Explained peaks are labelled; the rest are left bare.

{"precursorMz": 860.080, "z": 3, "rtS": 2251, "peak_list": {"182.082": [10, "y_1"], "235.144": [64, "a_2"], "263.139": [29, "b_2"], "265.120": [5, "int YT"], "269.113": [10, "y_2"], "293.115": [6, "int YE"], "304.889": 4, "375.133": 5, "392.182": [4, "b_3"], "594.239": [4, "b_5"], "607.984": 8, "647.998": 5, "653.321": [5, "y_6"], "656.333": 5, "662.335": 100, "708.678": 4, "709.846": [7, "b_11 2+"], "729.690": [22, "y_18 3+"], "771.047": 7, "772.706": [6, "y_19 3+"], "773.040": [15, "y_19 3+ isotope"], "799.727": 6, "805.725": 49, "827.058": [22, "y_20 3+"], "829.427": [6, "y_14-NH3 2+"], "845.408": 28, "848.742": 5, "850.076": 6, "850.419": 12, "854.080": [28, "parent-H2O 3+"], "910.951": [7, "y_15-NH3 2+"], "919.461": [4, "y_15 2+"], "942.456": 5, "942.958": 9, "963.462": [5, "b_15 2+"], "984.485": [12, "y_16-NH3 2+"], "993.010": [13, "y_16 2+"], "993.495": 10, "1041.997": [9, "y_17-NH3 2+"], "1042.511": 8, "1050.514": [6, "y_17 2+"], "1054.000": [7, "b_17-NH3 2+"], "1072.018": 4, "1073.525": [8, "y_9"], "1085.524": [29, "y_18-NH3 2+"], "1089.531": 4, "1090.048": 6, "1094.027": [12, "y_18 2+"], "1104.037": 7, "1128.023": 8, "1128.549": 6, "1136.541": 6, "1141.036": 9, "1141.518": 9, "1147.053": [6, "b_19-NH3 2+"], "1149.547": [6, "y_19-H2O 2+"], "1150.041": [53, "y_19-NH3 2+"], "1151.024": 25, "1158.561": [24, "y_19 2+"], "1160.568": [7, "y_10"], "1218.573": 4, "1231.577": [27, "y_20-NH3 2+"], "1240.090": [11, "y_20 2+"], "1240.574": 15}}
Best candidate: VYESDFYTTRRSYTRPTVSSY - 99%
Modified residues: none
Elemental formula: C115H168N30O38
Theoretical neutral mass: 2577.2136 Da
Bond coverage: 11 of 20
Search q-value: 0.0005
From protein: Uncharacterized protein (HERILL_LOCUS12711, A0A7R8YYK9)
Order taken from the database: Y7-R11, Y13-R15, P16-S19

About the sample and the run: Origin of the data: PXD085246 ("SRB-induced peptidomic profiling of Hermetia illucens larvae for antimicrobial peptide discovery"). The sample was prepared from Hermetia illucens. Recorded for this sample: material: whole larvae; time: fifth-instar larvae, 24 h after challenge; treatment: untreated control; extract: 8 M urea lysate, ultrafiltration filtrate (peptides). Protease digestion: not performed. Fragmentation by HCD; spectra measured on Q Exactive HF-X.